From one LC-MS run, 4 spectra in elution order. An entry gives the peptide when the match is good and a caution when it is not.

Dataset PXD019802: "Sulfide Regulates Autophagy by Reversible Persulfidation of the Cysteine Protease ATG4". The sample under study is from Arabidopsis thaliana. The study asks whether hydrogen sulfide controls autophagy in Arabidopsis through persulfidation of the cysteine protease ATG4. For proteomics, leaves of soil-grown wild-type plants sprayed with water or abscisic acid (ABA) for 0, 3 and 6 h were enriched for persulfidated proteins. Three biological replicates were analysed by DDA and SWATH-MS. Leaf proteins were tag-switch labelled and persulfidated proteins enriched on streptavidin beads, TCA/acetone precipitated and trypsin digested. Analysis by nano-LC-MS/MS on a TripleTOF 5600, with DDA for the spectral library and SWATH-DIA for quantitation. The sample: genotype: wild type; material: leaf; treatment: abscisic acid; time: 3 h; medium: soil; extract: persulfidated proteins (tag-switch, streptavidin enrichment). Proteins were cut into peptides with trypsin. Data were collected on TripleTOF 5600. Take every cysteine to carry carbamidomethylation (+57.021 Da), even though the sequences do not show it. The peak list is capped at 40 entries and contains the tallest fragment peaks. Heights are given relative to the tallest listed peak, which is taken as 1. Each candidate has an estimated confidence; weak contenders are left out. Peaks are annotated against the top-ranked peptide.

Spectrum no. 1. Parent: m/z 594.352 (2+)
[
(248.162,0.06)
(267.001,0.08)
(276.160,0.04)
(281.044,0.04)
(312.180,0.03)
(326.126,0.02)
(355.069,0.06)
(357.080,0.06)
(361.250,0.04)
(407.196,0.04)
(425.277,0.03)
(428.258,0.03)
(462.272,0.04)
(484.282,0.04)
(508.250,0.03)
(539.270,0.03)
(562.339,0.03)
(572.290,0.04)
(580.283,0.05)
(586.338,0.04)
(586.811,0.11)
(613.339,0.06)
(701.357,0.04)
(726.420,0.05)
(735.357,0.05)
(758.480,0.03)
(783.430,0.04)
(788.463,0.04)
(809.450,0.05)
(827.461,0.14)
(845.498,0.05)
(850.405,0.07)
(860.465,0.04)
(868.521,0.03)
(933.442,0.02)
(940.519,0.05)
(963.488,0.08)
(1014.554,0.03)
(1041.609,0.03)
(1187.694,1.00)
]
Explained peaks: y2 +TK (248.16) | y3 +L (361.25) | b4 (484.28) | b5 +E (613.34) | b6 +L (726.42) | b7 +T (827.46) | b9 +LT (1041.61) | y9-NH3 (1014.55) | b7-H2O (809.45) | b8-NH3++ (462.27)
Leading candidate: RVLDELTLTK
Match probability: 90%
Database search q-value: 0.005

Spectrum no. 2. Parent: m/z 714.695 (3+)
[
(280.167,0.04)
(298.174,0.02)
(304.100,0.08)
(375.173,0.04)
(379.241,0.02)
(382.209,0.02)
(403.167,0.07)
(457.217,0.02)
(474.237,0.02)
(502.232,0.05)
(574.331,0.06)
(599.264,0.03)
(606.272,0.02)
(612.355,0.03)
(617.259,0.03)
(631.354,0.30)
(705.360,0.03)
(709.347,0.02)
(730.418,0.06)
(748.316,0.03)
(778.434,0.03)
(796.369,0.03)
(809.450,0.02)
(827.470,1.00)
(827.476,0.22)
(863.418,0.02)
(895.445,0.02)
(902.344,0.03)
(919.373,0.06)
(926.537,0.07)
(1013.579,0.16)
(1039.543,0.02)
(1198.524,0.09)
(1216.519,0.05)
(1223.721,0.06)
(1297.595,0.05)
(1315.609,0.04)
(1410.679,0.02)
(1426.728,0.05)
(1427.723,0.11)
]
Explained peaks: y6 (574.33) | y7 +G (631.35) | y8 +V (730.42) | y9 +P (827.48) | y10 +V (926.54) | y11 +S (1013.58) | y13 +PL (1223.72) | y13++ (612.36) | b3 +GMD (304.10) | b4 +V (403.17) | b5 +V (502.23) | b6 +D (617.26) | b9 +MGN (919.37) | b12 +PLS (1216.52) | b13 +V (1315.61) | y9-H2O (809.45) | b9-NH3 (902.34) | b12-H2O (1198.52) | b13-H2O (1297.60) | a4 (375.17) | a5 (474.24) | int. PLS-H2O (280.17) | int. PLS (298.17) | int. GNPL (382.21)
Leading candidate: GMDVVDMGNPLSVPVGGATLGR
Match probability: 99%
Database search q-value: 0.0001

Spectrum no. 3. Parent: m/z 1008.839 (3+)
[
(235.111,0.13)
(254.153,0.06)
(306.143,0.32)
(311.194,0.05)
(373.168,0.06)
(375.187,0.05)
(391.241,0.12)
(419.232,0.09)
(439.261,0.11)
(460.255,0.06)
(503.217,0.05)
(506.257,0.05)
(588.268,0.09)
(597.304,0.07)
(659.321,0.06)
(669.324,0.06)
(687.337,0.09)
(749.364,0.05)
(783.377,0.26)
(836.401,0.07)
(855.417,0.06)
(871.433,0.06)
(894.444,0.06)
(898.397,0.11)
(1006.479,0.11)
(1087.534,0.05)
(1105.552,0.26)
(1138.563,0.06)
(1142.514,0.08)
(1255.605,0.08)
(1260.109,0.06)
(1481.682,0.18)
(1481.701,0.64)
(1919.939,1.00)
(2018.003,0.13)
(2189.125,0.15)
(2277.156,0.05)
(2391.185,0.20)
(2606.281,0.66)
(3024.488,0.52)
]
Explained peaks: y4 (460.26) | y5 +H (597.30) | y7 +GE (783.38) | y8 +D (898.40) | y10 +ML (1142.51) | y11 +I (1255.61) | y13 +PE (1481.70) | y15++ +VE (855.42) | y17 +PI (1919.94) | y20 +GLV (2189.13) | y21++ +S (1138.56) | y22 +D (2391.19) | y23++ +Q (1260.11) | y24 +S (2606.28) | b2 +YA (235.11) | b3 +A (306.14) | b4 +I (419.23) | b5 +S (506.26) | b10 (1006.48) | b11 +V (1105.55) | b11-H2O (1087.53) | parent (3024.49) | int. DSGL (373.17)
Leading candidate: YAAISQDSGLVPIVEPEIMLDGEHGIDR
Match probability: 99%
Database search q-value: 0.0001

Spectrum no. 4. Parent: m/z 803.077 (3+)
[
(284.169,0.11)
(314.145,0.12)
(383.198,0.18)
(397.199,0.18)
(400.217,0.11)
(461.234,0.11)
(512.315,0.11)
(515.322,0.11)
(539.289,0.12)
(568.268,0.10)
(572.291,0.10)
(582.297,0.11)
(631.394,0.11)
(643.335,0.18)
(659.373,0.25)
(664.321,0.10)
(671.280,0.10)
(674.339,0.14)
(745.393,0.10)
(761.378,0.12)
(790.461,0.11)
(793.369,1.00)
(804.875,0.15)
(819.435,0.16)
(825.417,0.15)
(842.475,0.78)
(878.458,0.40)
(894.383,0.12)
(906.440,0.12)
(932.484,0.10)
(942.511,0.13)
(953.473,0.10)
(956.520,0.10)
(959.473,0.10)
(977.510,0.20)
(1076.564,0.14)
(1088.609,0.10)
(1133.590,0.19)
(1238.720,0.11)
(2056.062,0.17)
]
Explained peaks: y8 (793.37) | y9 +I (906.44) | b5 (512.32) | b6 +F (659.37) | b9 +PSV (942.51)
Leading candidate: VLDALFPSVLGGTCAIPGAFGCGK
Match probability: 60%
Lower-ranked matches: anything else (40%)